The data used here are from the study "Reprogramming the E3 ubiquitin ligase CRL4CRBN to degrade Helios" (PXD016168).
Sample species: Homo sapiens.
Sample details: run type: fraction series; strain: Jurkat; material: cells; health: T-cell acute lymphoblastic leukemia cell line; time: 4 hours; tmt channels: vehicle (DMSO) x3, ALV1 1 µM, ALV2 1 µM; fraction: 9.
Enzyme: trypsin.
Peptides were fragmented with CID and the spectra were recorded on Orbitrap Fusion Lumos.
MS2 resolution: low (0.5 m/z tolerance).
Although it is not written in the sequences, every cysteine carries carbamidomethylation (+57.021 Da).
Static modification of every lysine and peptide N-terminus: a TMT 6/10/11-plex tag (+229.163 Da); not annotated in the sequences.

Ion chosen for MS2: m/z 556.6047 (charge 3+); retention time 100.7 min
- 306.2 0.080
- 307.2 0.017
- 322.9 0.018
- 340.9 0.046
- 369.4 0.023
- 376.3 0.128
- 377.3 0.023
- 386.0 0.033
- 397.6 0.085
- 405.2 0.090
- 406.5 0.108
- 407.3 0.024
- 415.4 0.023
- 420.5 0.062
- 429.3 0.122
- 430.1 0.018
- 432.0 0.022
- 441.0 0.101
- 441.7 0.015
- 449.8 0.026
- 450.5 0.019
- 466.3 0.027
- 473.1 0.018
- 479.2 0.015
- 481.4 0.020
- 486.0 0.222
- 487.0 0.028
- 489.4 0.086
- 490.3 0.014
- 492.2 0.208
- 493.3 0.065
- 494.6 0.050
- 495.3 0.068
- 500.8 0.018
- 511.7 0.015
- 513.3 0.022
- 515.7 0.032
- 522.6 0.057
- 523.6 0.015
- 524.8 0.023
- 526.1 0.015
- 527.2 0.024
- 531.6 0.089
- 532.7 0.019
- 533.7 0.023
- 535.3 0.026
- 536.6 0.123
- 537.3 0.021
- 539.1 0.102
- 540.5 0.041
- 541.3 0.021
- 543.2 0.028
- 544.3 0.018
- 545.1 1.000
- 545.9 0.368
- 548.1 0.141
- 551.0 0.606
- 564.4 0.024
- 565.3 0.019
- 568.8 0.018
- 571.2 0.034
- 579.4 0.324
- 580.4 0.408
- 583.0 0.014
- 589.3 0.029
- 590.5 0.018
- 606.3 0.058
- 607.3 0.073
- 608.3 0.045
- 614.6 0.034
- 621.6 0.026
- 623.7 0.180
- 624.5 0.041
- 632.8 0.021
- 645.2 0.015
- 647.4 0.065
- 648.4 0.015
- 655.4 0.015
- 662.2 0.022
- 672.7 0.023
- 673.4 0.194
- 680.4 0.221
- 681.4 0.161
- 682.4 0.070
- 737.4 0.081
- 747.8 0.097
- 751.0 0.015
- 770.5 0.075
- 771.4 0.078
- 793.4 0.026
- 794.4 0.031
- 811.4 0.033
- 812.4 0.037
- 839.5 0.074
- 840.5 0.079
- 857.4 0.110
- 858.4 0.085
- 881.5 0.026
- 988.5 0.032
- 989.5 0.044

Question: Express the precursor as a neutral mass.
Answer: With 1.00728 as the proton mass, (m/z − 1.00728) × 3 = 1666.792 Da.

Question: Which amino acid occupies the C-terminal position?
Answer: R, arginine.

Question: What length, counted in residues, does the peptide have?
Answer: 12 amino acid residues.

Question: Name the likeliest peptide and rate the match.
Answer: FTEYSMTSSVMR, very strong, 99%

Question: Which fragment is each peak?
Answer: 306.2 is y2; 405.2 is y3; 492.2 is y4; 680.4 is y6; 811.4 is y7; 406.5 is y7++; 449.8 is y8++; 531.6 is y9++; 607.3 is b3; 770.5 is b4; 857.4 is b5; 429.3 is b5++; 988.5 is b6; 545.1 is b7++; 747.8 is b11++; 839.5 is b5-H2O; 536.6 is b7-H2O++; 579.4 is y5 or a3; 493.3 is y4 isotope

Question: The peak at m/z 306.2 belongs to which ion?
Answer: Assignment for m/z 306.2: y2, i.e. the last 2 residues (MR), charge 1+.